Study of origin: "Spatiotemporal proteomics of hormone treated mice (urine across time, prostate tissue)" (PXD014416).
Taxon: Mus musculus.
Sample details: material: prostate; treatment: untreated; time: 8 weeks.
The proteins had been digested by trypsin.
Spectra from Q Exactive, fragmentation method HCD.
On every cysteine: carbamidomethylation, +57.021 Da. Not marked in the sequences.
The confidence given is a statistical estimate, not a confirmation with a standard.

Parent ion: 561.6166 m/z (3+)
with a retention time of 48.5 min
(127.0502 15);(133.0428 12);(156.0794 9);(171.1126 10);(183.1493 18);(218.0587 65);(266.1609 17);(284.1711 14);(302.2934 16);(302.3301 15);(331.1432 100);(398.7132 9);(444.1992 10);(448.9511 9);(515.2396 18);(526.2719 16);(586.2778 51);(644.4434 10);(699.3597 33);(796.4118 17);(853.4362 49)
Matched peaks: 133.0428: a1, 171.1126: int. GL, 218.0587: b2, 266.1609: y2-H2O, 284.1711: y2, 331.1432: b3, 398.7132: y7++, 444.1992: y3, 515.2396: y4, 526.2719: y10++, 586.2778: y5, 699.3597: y6, 796.4118: y7, 853.4362: y8
Peptide matches:
1) CGLITSPTGPLAACHK, probability 0.50
2) CGLLTSPTGPLAACHK, probability 0.50
The sequence fits with Ile and with Leu.